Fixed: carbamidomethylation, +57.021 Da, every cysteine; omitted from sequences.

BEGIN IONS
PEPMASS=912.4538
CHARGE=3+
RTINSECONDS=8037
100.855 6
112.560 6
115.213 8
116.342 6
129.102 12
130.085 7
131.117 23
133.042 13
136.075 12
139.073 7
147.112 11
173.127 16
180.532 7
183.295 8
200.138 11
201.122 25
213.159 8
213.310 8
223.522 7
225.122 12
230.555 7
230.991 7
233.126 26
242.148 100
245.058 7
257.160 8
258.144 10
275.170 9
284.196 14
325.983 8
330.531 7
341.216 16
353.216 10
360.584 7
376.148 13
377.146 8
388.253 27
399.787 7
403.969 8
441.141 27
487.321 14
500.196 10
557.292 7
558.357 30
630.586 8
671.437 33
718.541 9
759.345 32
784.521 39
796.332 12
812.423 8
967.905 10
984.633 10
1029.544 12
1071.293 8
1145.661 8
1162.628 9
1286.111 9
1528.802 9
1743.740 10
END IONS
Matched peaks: y1 +K 147.112, y2 +Q 275.170, y3 +L 388.253, y4 +V 487.321, y5 +A 558.357, y6 +I 671.437, y7 +I 784.521, y9 +TV 984.633, b2 +IQ 242.148, b3 +V 341.216, b5 +TD 557.292, b7 +SD 759.345, y1-H2O 129.102, y1-NH3 130.085, y2-H2O 257.160, y2-NH3 258.144, b2-NH3 225.122, internal VT-CO 173.127, internal VT 201.122, internal VI 213.159, internal IAV 284.196, internal DPY 376.148, immonium C(cam) 133.042, immonium Y 136.075
Interpretation: IQVTDSDPYDDDNLCTVIIAVLQK (confidence 0.99)
Precursor mass error: +0.9 ppm | Backbone bonds with an ion: 12 of 23 | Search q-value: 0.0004

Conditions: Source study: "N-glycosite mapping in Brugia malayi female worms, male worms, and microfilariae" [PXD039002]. organism=Brugia malayi. The sample: material: whole worms; time: adult female; treatment: PNGase F deglycosylation in 18O water; extract: total tryptic peptides (no enrichment). The protein sample was treated with trypsin for digestion. The instrument in this experiment was Q Exactive; ions were fragmented by HCD.